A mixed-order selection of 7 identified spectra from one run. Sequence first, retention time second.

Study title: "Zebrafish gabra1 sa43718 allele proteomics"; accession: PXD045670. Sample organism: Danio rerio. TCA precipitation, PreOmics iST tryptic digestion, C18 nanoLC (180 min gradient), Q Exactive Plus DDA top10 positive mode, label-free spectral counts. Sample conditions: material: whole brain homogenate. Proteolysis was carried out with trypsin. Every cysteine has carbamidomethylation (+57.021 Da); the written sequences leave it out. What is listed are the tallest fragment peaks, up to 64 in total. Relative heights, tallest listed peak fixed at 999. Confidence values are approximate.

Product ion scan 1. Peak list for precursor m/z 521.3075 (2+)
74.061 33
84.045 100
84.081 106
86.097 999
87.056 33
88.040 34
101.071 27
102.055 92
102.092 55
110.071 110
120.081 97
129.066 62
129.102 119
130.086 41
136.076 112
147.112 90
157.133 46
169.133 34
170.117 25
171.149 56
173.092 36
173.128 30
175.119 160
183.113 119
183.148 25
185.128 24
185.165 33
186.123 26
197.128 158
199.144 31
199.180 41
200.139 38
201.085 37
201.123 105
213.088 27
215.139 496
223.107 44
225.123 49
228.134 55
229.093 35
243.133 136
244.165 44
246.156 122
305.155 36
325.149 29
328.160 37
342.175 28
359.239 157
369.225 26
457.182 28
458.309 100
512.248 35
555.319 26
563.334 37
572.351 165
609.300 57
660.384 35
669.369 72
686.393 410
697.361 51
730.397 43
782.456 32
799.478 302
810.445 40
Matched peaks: 175.119 -> y1, 246.156 -> y2, 359.239 -> y3, 458.309 -> y4, 572.351 -> y5, 686.393 -> y6, 799.478 -> y7, 243.133 -> b2, 555.319 -> y5-NH3, 669.369 -> y6-NH3, 782.456 -> y7-NH3, 225.123 -> b2-H2O, 102.055 -> a1, 215.139 -> a2, 157.133 -> int(IA-CO), 185.128 -> int(IA), 200.139 -> int(IN-CO), 228.134 -> int(IN), 229.093 -> int(NN), 328.160 -> int(NNV), 342.175 -> int(INN), 84.045 -> E-H2O immonium, 86.097 -> L/I immonium, 87.056 -> N immonium
Proposed peptides:
- EIINNVIAR | 0.99
tR = 130.9 min

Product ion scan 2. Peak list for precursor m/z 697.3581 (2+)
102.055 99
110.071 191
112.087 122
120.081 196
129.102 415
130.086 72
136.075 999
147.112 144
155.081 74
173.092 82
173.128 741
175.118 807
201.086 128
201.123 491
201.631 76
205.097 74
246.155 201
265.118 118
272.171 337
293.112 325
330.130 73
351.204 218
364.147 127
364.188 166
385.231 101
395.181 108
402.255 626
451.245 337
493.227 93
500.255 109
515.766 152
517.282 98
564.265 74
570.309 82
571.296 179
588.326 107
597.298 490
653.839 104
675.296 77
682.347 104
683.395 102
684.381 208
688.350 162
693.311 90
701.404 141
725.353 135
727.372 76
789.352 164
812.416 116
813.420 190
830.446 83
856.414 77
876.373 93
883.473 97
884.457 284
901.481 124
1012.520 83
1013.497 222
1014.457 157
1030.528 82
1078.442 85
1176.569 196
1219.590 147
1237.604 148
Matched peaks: 175.118 -> y1, 402.255 -> y3, 517.282 -> y4, 588.326 -> y5, 701.404 -> y6, 351.204 -> y6²⁺, 830.446 -> y7, 901.481 -> y8, 451.245 -> y8²⁺, 1030.528 -> y9, 515.766 -> y9²⁺, 597.298 -> y10²⁺, 653.839 -> y11²⁺, 201.123 -> b2, 364.188 -> b3, 493.227 -> b4, 564.265 -> b5, 693.311 -> b6, 1219.590 -> b11, 385.231 -> y3-NH3, 500.255 -> y4-NH3, 570.309 -> y5-H2O, 571.296 -> y5-NH3, 683.395 -> y6-H2O, 684.381 -> y6-NH3, 813.420 -> y7-NH3, 883.473 -> y8-H2O, 884.457 -> y8-NH3, 1012.520 -> y9-H2O, 1013.497 -> y9-NH3, 1176.569 -> y10-NH3, 675.296 -> b6-H2O, 173.128 -> a2, 688.350 -> precursor-H2O²⁺, 173.092 -> int(EA-CO), 201.086 -> int(EA), 265.118 -> int(YE-CO), 293.112 -> int(YE), 330.130 -> int(EAE), 364.147 -> int(YEA), 102.055 -> E immonium, 112.087 -> R-NH3 immonium, 136.075 -> Y immonium
Proposed peptides:
- SLYEAELADARR | 0.99
tR = 123.3 min

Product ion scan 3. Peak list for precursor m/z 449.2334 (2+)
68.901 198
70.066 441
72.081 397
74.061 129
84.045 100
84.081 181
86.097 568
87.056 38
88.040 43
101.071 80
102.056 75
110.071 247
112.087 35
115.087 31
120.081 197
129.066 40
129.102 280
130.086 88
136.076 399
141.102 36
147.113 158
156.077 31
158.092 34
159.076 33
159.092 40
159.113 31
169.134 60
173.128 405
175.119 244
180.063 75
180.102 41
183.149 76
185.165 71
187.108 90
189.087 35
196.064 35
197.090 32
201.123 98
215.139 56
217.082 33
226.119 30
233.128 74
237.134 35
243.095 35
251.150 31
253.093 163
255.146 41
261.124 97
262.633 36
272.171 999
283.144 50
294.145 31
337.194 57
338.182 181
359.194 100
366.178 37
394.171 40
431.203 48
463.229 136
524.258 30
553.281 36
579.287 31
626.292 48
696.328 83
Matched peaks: 175.119 -> y1, 272.171 -> y2, 524.258 -> y4, 262.633 -> y4²⁺, 261.124 -> b2, 626.292 -> b5, 158.092 -> y1-NH3, 255.146 -> y2-NH3, 233.128 -> a2, 251.150 -> int(IH), 253.093 -> int(HD), 366.178 -> int(IHD), 463.229 -> int(PIHD), 70.066 -> P immonium, 86.097 -> L/I immonium, 88.040 -> D immonium, 110.071 -> H immonium, 112.087 -> R-NH3 immonium, 136.076 -> Y immonium
Proposed peptides:
- YPIHDPR | 0.90
tR = 90.8 min

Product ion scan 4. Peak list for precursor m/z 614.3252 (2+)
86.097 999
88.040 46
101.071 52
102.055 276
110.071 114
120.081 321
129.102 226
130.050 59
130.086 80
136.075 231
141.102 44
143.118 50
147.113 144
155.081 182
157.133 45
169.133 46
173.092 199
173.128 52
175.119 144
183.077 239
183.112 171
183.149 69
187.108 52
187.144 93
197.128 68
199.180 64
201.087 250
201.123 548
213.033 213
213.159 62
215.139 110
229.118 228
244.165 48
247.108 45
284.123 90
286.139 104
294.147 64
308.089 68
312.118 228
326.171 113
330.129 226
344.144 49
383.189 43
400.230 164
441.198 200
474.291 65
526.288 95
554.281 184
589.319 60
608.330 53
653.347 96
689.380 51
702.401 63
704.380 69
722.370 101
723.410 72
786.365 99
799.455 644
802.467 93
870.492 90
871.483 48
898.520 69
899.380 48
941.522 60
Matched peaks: 147.113 -> y1, 474.291 -> y4, 589.319 -> y5, 702.401 -> y6, 799.455 -> y7, 400.230 -> y7²⁺, 898.520 -> y8, 201.087 -> b2, 330.129 -> b3, 129.102 -> y1-H2O, 130.086 -> y1-NH3, 183.077 -> b2-H2O, 312.118 -> b3-H2O, 102.055 -> a1, 173.092 -> a2, 169.133 -> int(VP-CO), 197.128 -> int(VP), 201.123 -> int(EV-CO), 213.159 -> int(LV), 229.118 -> int(EV), 326.171 -> int(EVP), 344.144 -> int(LDD), 441.198 -> int(PLDD), 554.281 -> int(PLDDL), 653.347 -> int(PLDDLV), 86.097 -> L/I immonium, 88.040 -> D immonium
Proposed peptides:
- EAEVPLDDLVK | 0.99
tR = 155.6 min

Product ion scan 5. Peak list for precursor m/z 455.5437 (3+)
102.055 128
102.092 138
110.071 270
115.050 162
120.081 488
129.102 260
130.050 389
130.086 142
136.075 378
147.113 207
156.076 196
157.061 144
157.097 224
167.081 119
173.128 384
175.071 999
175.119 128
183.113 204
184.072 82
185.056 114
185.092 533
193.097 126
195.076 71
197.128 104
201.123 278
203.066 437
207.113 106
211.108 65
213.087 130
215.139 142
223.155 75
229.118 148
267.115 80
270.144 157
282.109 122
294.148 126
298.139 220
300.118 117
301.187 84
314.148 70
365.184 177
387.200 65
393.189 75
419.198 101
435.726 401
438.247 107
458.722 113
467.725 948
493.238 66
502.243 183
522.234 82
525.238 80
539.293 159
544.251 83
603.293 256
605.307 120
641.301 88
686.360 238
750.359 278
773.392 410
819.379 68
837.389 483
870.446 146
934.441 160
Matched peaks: 147.113 -> y1, 294.148 -> y2, 365.184 -> y3, 502.243 -> y4, 603.293 -> y5, 750.359 -> y6, 837.389 -> y7, 419.198 -> y7²⁺, 934.441 -> y8, 467.725 -> y8²⁺, 525.238 -> y9²⁺, 203.066 -> b2, 129.102 -> y1-H2O, 130.086 -> y1-NH3, 301.187 -> y3-CH4SO, 438.247 -> y4-CH4SO, 539.293 -> y5-CH4SO, 686.360 -> y6-CH4SO, 773.392 -> y7-CH4SO, 819.379 -> y7-H2O, 387.200 -> y7-CH4SO²⁺, 870.446 -> y8-CH4SO, 435.726 -> y8-CH4SO²⁺, 458.722 -> y8-H2O²⁺, 493.238 -> y9-CH4SO²⁺, 185.056 -> b2-H2O, 298.139 -> b3-H2O, 175.071 -> a2, 157.097 -> int(PS-CO), 167.081 -> int(PS-H2O), 173.128 -> int(SL-CO), 183.113 -> int(SL-H2O), 185.092 -> int(PS), 201.123 -> int(SL), 213.087 -> int(DP), 229.118 -> int(LD), 282.109 -> int(DPS-H2O), 300.118 -> int(DPS), 641.301 -> int(PSFTHA), 110.071 -> H immonium, 120.081 -> F immonium
Proposed peptides:
- DSLDPSFTHAM[+15.9949]K | 0.99
tR = 111.6 min

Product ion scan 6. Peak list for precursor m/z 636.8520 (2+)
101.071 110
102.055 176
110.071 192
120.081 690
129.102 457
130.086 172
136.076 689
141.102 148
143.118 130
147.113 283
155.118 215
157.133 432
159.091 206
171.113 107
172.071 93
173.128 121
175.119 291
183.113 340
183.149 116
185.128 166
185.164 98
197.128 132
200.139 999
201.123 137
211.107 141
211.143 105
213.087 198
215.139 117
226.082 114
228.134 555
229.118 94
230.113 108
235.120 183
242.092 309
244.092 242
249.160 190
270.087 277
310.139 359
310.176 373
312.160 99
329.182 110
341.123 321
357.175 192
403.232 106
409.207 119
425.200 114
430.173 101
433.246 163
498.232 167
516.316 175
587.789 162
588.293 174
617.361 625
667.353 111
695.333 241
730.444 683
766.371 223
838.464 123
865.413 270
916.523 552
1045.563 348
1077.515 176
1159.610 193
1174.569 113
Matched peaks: 175.119 -> y1, 403.232 -> y3, 516.316 -> y4, 617.361 -> y5, 730.444 -> y6, 916.523 -> y7, 1045.563 -> y8, 1159.610 -> y9, 228.134 -> b2, 357.175 -> b3, 211.107 -> b2-NH3, 200.139 -> a2, 329.182 -> a3, 430.173 -> int(NEW), 102.055 -> E immonium, 159.091 -> W immonium
Proposed peptides:
- INEWLTLVER | 0.99
tR = 170.2 min

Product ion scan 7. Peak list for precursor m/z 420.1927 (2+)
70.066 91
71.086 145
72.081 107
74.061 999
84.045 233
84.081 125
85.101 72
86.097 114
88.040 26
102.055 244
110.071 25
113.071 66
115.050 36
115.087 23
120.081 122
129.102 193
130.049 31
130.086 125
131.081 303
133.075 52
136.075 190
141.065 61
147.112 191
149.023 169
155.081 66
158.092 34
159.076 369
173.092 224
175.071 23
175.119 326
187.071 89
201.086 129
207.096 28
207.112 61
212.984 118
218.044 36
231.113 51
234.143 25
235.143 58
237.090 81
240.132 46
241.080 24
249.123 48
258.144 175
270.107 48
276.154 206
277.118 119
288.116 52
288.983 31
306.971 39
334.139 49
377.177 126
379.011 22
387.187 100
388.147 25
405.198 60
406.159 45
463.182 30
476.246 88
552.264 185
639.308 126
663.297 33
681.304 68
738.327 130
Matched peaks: 147.112 -> y1, 276.154 -> y2, 405.198 -> y3, 552.264 -> y4, 681.304 -> y5, 738.327 -> y6, 159.076 -> b2, 288.116 -> b3, 129.102 -> y1-H2O, 130.086 -> y1-NH3, 258.144 -> y2-H2O, 387.187 -> y3-H2O, 663.297 -> y5-H2O, 141.065 -> b2-H2O, 270.107 -> b3-H2O, 74.061 -> a1, 131.081 -> a2, 187.071 -> int(GE), 249.123 -> int(EF-CO), 277.118 -> int(EF), 334.139 -> int(GEF), 388.147 -> int(EFE-H2O), 406.159 -> int(EFE), 463.182 -> int(GEFE), 84.045 -> E-H2O immonium, 84.081 -> K-NH3 immonium, 102.055 -> E immonium, 120.081 -> F immonium
Proposed peptides:
- TGEFEEK | 0.99
tR = 70.9 min